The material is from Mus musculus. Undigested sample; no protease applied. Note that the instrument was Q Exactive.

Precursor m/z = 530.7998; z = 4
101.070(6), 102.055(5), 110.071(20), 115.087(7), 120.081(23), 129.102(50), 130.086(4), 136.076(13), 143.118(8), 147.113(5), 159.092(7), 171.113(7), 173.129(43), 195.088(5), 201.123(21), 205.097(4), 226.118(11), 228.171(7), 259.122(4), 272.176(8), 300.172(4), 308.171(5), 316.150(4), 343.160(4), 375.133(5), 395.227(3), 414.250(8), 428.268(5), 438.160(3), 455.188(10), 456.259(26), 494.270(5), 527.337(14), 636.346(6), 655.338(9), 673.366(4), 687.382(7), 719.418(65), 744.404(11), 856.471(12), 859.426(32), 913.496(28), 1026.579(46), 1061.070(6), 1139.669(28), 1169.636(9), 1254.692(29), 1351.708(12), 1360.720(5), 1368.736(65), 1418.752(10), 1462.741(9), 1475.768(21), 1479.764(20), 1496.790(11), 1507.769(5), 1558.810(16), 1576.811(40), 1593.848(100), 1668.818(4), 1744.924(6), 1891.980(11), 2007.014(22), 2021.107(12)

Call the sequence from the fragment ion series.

Precursor at m/z 530.7998 and 4+, hence neutral mass 2119.170 Da.

y ions: C-terminus first, starting mass water plus a proton (19.018):
y 494.270: +475.252 = an unassigned stretch
y 719.418: +225.148 = a gap that could be K + P
y 856.471: +137.053 = H
y 913.496: +57.025 = G
y 1026.579: +113.083 = L/I
y 1139.669: +113.090 = L/I
y 1254.692: +115.023 = D
y 1368.736: +114.044 = N
y 1496.790: +128.054 = Q
y 1593.848: +97.058 = P
y 2021.107: +427.259 = an unassigned stretch
Mass difference, last y ion to MH+: 99.07 = V

b ions in order from the N-terminus, measured from a proton (1.007):
b2 228.171: +227.164 = a gap that could be K + V
b3 414.250: +186.079 = W
b4 527.337: +113.087 = L/I

b 228.171 plus y 2021.107 differs from the neutral mass plus two protons by 128.09 = K

Result: VKWLPQNDLLGH<225.148><475.252>, incomplete where a mass is shown. L is written for L/I.

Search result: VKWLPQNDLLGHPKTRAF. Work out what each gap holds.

The gap of 225.148 is PK, calculated 225.148.
The gap of 475.252 is TRAF, calculated 475.254.
Whole peptide: calculated 2119.169 Da, measured 2119.170.

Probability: 99%
Matched peaks: immonium Q at 101.070 | immonium H at 110.071 | immonium F at 120.081 | internal LG-28 at 143.118 | immonium W at 159.092 | internal LG at 171.113 | internal GH at 195.088 | internal PQ at 226.118 | b2 at 228.171 | internal WL-28 at 272.176 | internal WL at 300.172 | internal LGH at 308.171 | internal NDL at 343.160 | b3 at 414.250 | internal KWL at 428.268 | internal PQND at 455.188 | y4 at 494.270 | b4 at 527.337 | y6 at 719.418 | y7 at 856.471 | y8 at 913.496 | y9 at 1026.579 | y10 at 1139.669 | y11 at 1254.692 | y12-17 at 1351.708 | y12 at 1368.736 | y13-17 at 1479.764 | y13 at 1496.790 | y14-17 at 1576.811 | y14 at 1593.848 | y17 at 2021.107